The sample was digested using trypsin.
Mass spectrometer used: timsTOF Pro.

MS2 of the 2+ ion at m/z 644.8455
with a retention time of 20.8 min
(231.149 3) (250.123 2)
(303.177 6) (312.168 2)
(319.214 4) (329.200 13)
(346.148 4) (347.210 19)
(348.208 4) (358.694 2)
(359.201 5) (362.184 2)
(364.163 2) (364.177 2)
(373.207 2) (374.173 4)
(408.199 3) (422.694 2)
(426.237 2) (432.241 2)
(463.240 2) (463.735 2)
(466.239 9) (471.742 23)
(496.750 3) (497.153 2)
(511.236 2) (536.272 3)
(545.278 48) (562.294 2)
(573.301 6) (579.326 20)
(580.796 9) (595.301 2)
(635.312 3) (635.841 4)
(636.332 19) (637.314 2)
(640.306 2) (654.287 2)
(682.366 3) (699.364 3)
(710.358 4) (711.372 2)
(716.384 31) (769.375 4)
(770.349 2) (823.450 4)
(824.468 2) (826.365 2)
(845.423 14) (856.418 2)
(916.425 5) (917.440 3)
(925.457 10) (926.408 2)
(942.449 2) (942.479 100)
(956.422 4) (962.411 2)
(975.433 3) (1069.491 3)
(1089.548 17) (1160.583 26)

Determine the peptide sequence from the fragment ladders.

The neutral mass is 1287.676 Da for the 2+ precursor at m/z 644.8455.

y series, C-terminal residue first, counted from water plus a proton (19.018):
y2 303.177: +284.159 = maybe Q + R; order not shown
y3 466.239: +163.062 = Y
y4 579.326: +113.087 = L/I
y5 716.384: +137.058 = H
y6 845.423: +129.039 = E
y7 942.479: +97.056 = P
y8 1089.548: +147.069 = F
y9 1160.583: +71.035 = A
Difference between MH+ and the last y ion: 128.10 = K

b series, N-terminal end first, starting from the mass of a proton (1.007):
b? 347.210: +346.203 = an unread stretch
b? 573.301: +226.091 = maybe E + P; order not shown
b? 710.358: +137.057 = H
b? 823.450: +113.092 = L/I
The whole peptide (MH+ - H2O) lies 447.22 above the last b ion, matching an unread stretch

The steps fix KAFPEHLY[284.159 Da], where a mass stands for residues that they leave open. I and L are not distinguished.

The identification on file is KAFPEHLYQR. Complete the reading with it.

- QR: calculated 284.160, observed 284.159
Whole peptide: calculated 1287.672 Da, measured 1287.676.

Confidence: 99%
Peak identities: 942.479 y7; 545.278 y8²⁺; 716.384 y5; 1160.583 y9; 471.742 y7²⁺; 579.326 y4; 636.332 prec-NH3²⁺; 347.210 b3; 1089.548 y8; 845.423 y6; 329.200 b3-H2O; 925.457 y7-NH3; 466.239 y3; 580.796 y9²⁺; 303.177 y2; 573.301 b5; 319.214 a3; 346.148 int(PEH-H2O); 635.841 prec-H2O²⁺; 710.358 b6; 823.450 b7; 374.173 int(FPE); 699.364 y5-NH3; 682.366 a6; 536.272 y8-H2O²⁺; 640.306 int(PEHLY); 364.163 int(PEH); 562.294 y4-NH3; 358.694 y5²⁺